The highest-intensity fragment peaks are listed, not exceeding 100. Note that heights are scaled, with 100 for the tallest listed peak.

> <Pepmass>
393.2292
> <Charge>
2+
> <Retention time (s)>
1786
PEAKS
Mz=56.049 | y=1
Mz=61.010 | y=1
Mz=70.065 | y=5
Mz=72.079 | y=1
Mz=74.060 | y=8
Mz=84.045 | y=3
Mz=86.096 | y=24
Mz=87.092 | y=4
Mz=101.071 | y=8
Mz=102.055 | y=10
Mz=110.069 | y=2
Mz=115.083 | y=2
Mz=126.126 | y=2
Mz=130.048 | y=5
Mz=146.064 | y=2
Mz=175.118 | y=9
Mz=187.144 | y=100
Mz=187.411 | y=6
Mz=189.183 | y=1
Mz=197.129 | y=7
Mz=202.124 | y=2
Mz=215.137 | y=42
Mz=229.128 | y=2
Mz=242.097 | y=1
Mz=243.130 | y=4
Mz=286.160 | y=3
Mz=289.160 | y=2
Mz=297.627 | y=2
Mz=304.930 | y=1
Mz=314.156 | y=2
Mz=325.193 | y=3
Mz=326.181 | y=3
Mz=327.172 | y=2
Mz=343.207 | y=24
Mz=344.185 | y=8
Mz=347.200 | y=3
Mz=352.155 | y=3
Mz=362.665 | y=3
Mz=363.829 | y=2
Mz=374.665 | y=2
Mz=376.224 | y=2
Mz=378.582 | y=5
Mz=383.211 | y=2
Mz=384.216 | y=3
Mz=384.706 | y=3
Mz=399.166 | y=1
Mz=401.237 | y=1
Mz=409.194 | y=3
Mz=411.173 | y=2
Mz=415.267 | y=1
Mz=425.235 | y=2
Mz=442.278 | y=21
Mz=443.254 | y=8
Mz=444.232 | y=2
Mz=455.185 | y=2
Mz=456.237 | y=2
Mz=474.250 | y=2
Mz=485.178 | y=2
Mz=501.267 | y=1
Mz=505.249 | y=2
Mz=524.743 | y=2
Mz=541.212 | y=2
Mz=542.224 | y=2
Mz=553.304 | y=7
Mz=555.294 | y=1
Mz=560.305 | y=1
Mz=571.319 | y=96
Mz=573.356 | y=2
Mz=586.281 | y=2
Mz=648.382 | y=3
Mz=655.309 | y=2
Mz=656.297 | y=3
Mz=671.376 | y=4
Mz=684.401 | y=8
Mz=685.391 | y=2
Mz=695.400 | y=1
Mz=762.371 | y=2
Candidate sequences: {"TLEVPAR": "99%"}
PTMs: none; Precursor mass error: -0.6 ppm; Matched intensity: 75%; Cleavages seen: 5 of 6; Organism: Haloferax mediterranei; Observed mass: 784.444 Da; Residues whose order the peaks leave open: P5-A6
Matched peaks:
70.065	immonium P
72.079	immonium V
74.060	a1
84.045	immonium E-H2O
86.096	immonium L/I
102.055	immonium E
175.118	y1
187.144	a2
197.129	b2-H2O
215.137	b2
229.128	y2-NH3
286.160	y5++
326.181	y3-NH3
343.207	y3
344.185	b3
425.235	b4-H2O
442.278	y4
443.254	b4
553.304	y5-H2O
571.319	y5
684.401	y6

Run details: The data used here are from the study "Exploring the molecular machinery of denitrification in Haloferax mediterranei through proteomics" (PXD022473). The sample derives from Haloferax mediterranei ATCC 33500. Sample conditions: strain: R-4 (ATCC 33500); material: membrane fraction (detergent micelles); genotype: wild type; treatment: anaerobic with 50 mM nitrate (denitrifying); time: 6 days anaerobic incubation; medium: 20% salt water with 0.5% yeast extract; extract: Triton X-100 solubilised membrane proteins; method: reversed-phase peptide LC, positive ESI QTOF, Auto MS/MS. Enzymatic digestion was performed using trypsin. Fragmentation method: CID.